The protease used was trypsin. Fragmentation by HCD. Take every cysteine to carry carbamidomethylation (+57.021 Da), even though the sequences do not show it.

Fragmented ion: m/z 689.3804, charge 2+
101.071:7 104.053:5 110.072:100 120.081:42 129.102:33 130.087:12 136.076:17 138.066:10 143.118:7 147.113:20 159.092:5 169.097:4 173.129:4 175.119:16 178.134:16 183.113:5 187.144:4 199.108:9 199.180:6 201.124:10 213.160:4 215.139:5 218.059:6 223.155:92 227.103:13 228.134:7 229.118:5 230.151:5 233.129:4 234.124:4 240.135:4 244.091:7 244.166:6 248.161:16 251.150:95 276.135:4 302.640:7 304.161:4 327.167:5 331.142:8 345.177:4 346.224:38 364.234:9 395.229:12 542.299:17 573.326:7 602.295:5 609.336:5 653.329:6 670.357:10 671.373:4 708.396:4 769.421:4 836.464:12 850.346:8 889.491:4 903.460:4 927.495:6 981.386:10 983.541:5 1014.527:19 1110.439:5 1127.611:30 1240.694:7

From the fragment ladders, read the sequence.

Taking the precursor at m/z 689.3804 with its charge of 2+, we get a neutral mass of 1376.746 Da.

y ions, from the C-terminus, starting at water plus a proton (19.018):
y1 147.113: +128.095 = K
y2 248.161: +101.048 = T
y3 395.229: +147.068 = F
y4 542.299: +147.070 = F
y5 670.357: +128.058 = Q
y6 769.421: +99.064 = V
y8 927.495: +158.074 = possibly A + S, or G + T
y9 1014.527: +87.032 = S
y10 1127.611: +113.084 = L/I
y11 1240.694: +113.083 = L/I
Whole peptide (MH+) minus the last y ion: 137.06 = H

Start at 1.007 (a proton) and follow the b series from the N-terminus:
b2 251.150: +250.143 = possibly H + L/I
b3 364.234: +113.084 = L/I
b 609.336: +245.102 = possibly M + N
b 836.464: +227.128 = possibly A + R, or L/I + N, or Q + V
b 983.541: +147.077 = F
Taking water and the last b ion from MH+ leaves 376.20 = an unread stretch

Sequence with mass gaps: HLLS(158.074 Da)VQFFTK. L = Leu or Ile.

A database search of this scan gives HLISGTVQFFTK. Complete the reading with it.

Gap 158.074 -> GT (158.069)
Calculated mass 1376.745 Da; observed 1376.746 Da.

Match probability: 99%
What each peak is: {"101.071": "imm. Q", "110.072": "imm. H", "120.081": "imm. F", "129.102": "y1-H2O", "130.087": "y1-NH3", "147.113": "y1", "173.129": "IS-CO internal", "183.113": "IS-H2O internal", "201.124": "IS internal", "223.155": "a2", "228.134": "VQ internal", "230.151": "y2-H2O", "248.161": "y2", "251.150": "b2", "276.135": "QF internal", "345.177": "SGTV internal", "346.224": "b3-H2O", "364.234": "b3", "395.229": "y3", "542.299": "y4", "609.336": "b6", "653.329": "y5-NH3", "670.357": "y5", "769.421": "y6", "836.464": "b8", "927.495": "y8", "983.541": "b9", "1014.527": "y9", "1127.611": "y10", "1240.694": "y11"}